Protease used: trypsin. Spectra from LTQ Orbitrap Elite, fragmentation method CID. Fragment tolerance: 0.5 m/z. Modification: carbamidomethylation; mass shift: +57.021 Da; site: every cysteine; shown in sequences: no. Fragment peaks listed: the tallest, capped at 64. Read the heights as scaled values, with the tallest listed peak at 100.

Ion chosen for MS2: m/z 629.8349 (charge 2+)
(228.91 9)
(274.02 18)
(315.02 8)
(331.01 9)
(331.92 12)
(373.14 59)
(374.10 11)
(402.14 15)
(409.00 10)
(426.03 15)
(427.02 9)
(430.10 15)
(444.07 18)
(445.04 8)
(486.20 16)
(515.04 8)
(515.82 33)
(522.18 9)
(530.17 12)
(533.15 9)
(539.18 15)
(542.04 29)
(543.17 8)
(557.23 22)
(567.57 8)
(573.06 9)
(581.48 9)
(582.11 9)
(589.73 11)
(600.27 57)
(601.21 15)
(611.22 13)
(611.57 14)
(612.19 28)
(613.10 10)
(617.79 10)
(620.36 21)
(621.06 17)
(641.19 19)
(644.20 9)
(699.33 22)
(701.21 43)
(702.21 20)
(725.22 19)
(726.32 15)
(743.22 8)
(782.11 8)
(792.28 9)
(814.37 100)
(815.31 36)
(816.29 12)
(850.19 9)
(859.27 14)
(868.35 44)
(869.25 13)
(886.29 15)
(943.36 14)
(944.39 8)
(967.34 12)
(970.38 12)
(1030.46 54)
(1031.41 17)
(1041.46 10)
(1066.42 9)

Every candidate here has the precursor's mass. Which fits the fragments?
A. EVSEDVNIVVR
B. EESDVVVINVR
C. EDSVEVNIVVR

A: EVSEDVNIVVR. Matched b and y ions: 12 for A, 3 for B and 7 for C.

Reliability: 99%
Identified fragments: y7 at 814.37, y3 at 373.14, y5 at 600.27, y9 at 1030.46, b8-H2O at 868.35, y7 isotope at 815.31, y9++ at 515.82, b5-H2O at 542.04, y6 at 699.33, b6-H2O at 641.19, y2 at 274.02, y9 isotope at 1031.41, y4 at 486.20, y5 isotope at 601.21, b8 at 886.29, y8 at 943.36, b9-H2O at 967.34, y3 isotope at 374.10, b10-H2O at 1066.42, b2 at 228.91, y8 isotope at 944.39, b5-H2O isotope at 543.17